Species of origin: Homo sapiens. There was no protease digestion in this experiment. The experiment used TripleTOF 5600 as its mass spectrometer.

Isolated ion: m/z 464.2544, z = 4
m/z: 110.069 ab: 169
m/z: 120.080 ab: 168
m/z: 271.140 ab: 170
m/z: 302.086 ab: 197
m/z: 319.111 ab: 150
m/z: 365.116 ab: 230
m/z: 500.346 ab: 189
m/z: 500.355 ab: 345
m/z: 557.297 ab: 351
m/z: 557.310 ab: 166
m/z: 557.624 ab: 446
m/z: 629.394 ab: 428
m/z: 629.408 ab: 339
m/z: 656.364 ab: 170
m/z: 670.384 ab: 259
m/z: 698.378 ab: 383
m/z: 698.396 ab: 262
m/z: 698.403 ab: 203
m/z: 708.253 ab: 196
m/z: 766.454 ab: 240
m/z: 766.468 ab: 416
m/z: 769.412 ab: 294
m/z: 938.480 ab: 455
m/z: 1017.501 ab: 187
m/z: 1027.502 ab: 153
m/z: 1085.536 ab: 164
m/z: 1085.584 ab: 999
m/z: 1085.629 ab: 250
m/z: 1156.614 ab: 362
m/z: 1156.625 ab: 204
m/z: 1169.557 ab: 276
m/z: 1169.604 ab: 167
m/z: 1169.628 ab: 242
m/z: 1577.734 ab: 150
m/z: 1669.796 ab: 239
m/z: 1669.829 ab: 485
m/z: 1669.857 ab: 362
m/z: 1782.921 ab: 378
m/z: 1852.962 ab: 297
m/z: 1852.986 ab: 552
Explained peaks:
y4+ 500.36
y5+ 629.39
y6+ 766.45
y8+ 938.48
y9+ 1085.58
y10+ 1156.61
y14+ 1669.86
y14+++ 557.30
y15+ 1782.92
b6+ 698.38
b7+ 769.41
a6+ 670.38
imm H 110.07
imm F 120.08
y14+++ 13C 557.62
What it could be: {"ALDRELAFGDHELVIR": "99%"}
Elemental formula: C82H132N24O25
Share of listed intensity explained: 48%
Protein's organism: Homo sapiens
Order taken from the database: D3-L6, G9-D10, L13-R16